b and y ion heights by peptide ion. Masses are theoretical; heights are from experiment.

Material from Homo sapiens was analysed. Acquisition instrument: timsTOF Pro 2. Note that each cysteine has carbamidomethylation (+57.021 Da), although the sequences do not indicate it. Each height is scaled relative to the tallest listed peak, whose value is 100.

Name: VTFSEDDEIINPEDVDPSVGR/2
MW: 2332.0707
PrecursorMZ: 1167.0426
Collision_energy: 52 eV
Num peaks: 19
418.241 25 y4
435.224 28 b4
515.294 100 y5
564.266 36 b5
630.321 48 y6
679.293 47 b6
729.389 7 y7
794.320 68 b7
844.416 79 y8
923.363 46 b8
973.458 14 y9
1036.447 21 b9
1070.511 90 y10
1149.531 46 b10
1184.554 40 y11
1263.574 28 b11
1297.638 8 y12
1410.722 27 y13
1539.765 17 y14

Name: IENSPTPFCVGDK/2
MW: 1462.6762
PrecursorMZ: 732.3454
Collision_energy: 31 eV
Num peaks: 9
319.161 82 y3
357.177 58 b3
541.262 49 b5
642.309 75 b6
725.329 100 y6
822.381 78 y7
1107.514 42 y10
1145.530 27 b10
1221.557 24 y11

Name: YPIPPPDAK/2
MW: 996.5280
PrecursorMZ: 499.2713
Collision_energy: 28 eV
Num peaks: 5
430.230 97 y4
527.282 97 y5
624.335 79 y6
737.419 100 y7
834.472 81 y8

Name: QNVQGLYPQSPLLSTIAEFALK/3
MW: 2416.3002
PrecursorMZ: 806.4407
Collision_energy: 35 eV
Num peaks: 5
470.236 38 b4
640.341 53 b6
807.959 62 y15^2
892.514 100 y8
979.546 29 y9

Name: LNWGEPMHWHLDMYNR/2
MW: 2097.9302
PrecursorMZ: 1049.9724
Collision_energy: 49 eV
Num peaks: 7
289.162 100 y2
600.278 49 b5
698.293 55 y5
811.377 31 y6
948.436 50 y7
1134.515 31 y8
1271.574 47 y9

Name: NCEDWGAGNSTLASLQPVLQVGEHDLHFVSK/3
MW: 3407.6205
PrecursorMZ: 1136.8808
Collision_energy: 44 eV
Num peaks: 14
404.123 41 b3
480.282 55 y4
519.150 43 b4
584.791 51 y10^2
705.230 48 b5
754.896 57 y13^2
833.288 10 b7
852.957 100 y15^2
1017.044 25 y18^2
1111.553 39 y9
1168.575 41 y10
1288.677 49 y24^2
1352.706 59 y26^2
1395.702 25 y12

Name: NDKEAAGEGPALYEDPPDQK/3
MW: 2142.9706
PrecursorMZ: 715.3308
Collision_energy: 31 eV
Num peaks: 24
436.691 89 b9^2
487.215 51 b4
487.251 62 y4
520.736 72 b11^2
577.278 63 b12^2
584.304 100 y5
629.289 82 b6
636.809 78 y11^2
658.810 56 b13^2
665.320 65 y12^2
686.310 51 b7
699.331 45 y6
723.331 47 b14^2
815.353 50 b8
828.373 47 y7
829.371 33 b16^2
872.374 60 b9
935.411 53 b18^2
991.437 61 y8
999.440 56 b19^2
1040.464 53 b11
1104.521 27 y9
1153.548 38 b12
1272.611 46 y11